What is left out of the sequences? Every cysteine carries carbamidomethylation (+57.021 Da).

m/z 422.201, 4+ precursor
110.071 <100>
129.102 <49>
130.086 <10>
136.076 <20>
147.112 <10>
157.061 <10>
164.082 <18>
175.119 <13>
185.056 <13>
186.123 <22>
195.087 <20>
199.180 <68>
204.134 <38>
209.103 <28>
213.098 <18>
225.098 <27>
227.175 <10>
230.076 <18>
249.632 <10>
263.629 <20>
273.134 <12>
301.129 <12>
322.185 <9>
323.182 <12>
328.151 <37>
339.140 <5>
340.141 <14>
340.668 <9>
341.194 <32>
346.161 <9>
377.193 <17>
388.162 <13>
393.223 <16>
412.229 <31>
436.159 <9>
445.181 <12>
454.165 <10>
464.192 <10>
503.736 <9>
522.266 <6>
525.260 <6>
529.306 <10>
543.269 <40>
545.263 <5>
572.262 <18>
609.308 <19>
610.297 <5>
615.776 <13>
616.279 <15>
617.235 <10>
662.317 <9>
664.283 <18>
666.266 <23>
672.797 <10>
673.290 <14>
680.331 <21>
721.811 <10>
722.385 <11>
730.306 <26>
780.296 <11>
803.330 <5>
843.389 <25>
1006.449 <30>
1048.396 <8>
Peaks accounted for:
| m/z | ion |
|---|---|
| 110.07 | imm(H) |
| 129.10 | y1-18 |
| 130.09 | y1-17 |
| 136.08 | imm(Y) |
| 147.11 | y1 |
| 186.12 | y2-18 |
| 195.09 | HG internal |
| 199.18 | a2 |
| 204.13 | y2 |
| 225.10 | SH internal |
| 227.18 | b2 |
| 230.08 | N(deam)N internal |
| 263.63 | y5-17(2+) |
| 273.13 | HY-28 internal |
| 301.13 | HY internal |
| 323.18 | y3-18 |
| 339.14 | NSH internal |
| 340.14 | HMA internal |
| 340.67 | b6(2+) |
| 341.19 | y3 |
| 388.16 | SHY internal |
| 412.23 | y4 |
| 454.17 | N(deam)NSH internal |
| 464.19 | HYY internal |
| 503.74 | b8(2+) |
| 525.26 | b5-18 |
| 543.27 | b5 |
| 572.26 | b9(2+) |
| 615.78 | y10(2+) |
| 616.28 | y10(2+) 13C |
| 662.32 | b6-18 |
| 664.28 | y11-17(2+) |
| 672.80 | y11(2+) |
| 673.29 | b11(2+) |
| 680.33 | b6 |
| 721.81 | y12-17(2+) |
| 730.31 | y12(2+) |
| 843.39 | b7 |
| 1006.45 | b8 |
Leading candidate: LLN(deam)NSHYYHMAHGK
P(correct): 55%
Alternatives: LLNN(deam)SHYYHMAHGK (prob. 40%)
The peaks do not settle the modification site.
Organism: Homo sapiens
Likely interfering peptide: HAHPTLSEAFR [z=3] - y1 175.12, b2 209.10, y2 322.19, b3 346.16, y3 393.22, y4 522.27, y6 722.39

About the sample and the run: The sample analysed here came from Homo sapiens. Peptides were fragmented with HCD.